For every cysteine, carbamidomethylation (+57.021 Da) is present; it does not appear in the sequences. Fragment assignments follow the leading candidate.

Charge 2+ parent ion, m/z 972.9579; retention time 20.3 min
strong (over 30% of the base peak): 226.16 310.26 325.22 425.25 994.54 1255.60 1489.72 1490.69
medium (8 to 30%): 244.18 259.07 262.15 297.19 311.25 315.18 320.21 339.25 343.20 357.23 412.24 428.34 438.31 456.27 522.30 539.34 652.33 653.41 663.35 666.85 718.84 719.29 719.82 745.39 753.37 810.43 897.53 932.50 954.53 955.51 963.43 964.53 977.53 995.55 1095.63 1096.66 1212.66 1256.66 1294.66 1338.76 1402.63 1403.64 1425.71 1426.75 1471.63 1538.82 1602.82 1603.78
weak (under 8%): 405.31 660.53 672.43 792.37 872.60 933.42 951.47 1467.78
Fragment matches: y2 (262.15); y3 (425.25); y4 (539.34); y5 (652.33); y6 (753.37); y7 (810.43); y8 (897.53); y9 (994.54); y10 (1095.63); y11 (1255.60); y12 (1402.63); y13 (1489.72); y13^2 (745.39); y14 (1602.82); b3 (244.18); b4 (343.20); b5 (456.27); b9 (951.47); y4-17 (522.30); y7-18 (792.37); y9-17 (977.53); y13-18 (1471.63); b3-18 (226.16); b4-18 (325.22); b5-18 (438.31); b7-18 (672.43); a4 (315.18); a5 (428.34); y5+i (653.41); y9+i (995.55); y10+i (1096.66); y11+i (1256.66); y12+i (1403.64); y13+i (1490.69); y14+i (1603.78)
Best candidate: VGSVISM(ox)CTPSGTLNYDK
Reliability: 99%
Mods: oxidation on M7 | Formula: C81H133N21O30S2 | Explained intensity: 69% | Backbone bonds with an ion: 14 of 17 | Protein match: 4-hydroxybutyrate--CoA ligase [ADP-forming] (Nmar_0206, A9A1Y1) | Residues the ladder does not order: V1-S3, D17-K18

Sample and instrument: In terms of species, the sample is from Nitrosopumilus maritimus SCM1. Experimental condition: strain: SCM1; material: whole cells; medium: trace metal clean medium with 1 mM ammonia. The digest was prepared with trypsin. Spectrometer: Orbitrap Fusion. Fragments were measured at unit resolution, so match them within 0.5 m/z.